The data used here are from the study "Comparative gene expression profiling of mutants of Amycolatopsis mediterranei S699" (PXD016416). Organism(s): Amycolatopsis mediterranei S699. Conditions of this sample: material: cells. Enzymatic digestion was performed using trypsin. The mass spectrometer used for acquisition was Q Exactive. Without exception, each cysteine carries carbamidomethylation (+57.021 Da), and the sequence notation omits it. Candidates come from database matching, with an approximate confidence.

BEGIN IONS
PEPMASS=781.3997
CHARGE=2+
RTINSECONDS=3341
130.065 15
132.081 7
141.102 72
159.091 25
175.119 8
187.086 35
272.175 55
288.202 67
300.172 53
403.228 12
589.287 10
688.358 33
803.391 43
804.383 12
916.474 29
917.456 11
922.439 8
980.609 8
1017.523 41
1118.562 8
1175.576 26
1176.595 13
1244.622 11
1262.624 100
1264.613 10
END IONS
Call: LWSGTTLDVADDLR (99%)
Bond coverage: 11 of 13
Taxon: Amycolatopsis mediterranei
Measured neutral mass: 1560.785 Da
Order not shown by the fragments: L1-W2, A10-D11
Explained peaks: 1262.624 (y12) | 288.202 (y2) | 272.175 (a2) | 300.172 (b2) | 803.391 (y7) | 1017.523 (y9) | 688.358 (y6) | 916.474 (y8) | 1175.576 (y11) | 159.091 (imm. W) | 403.228 (y3) | 1244.622 (y12-H2O) | 589.287 (y5) | 175.119 (y1) | 1118.562 (y10)